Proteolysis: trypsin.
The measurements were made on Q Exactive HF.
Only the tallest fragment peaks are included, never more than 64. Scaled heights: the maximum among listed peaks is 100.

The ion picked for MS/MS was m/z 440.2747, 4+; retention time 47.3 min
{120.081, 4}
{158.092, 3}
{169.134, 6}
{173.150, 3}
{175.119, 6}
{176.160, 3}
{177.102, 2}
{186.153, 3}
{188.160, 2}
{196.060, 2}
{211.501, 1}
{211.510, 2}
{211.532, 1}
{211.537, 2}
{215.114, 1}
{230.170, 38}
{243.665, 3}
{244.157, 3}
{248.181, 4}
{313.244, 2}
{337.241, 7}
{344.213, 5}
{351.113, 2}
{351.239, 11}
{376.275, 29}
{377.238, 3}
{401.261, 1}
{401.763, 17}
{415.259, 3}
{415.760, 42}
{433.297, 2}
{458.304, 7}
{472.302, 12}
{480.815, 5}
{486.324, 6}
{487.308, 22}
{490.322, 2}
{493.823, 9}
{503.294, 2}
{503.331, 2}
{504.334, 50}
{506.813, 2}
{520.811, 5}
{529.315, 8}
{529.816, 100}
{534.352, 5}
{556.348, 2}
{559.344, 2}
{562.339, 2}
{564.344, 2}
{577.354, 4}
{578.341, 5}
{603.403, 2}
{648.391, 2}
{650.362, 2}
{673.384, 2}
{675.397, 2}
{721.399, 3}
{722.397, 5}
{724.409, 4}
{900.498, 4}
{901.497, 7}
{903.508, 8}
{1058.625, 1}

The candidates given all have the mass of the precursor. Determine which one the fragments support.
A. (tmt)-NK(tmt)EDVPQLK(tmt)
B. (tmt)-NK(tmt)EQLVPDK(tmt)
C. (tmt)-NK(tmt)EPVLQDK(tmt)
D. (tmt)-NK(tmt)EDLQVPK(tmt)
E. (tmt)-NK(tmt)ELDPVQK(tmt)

The answer is E.

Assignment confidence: near certain
Peak annotations:
- 230.170: whole tag
- 244.157: y2-NH3 2+
- 344.213: b1
- 351.239: b2 2+
- 376.275: y1
- 415.760: b3 2+
- 472.302: b4 2+
- 486.324: y2-H2O
- 487.308: y2-NH3
- 504.334: y2
- 520.811: b5-H2O 2+
- 529.816: b5 2+
- 578.341: b6 2+
- 603.403: y3
- 1058.625: b5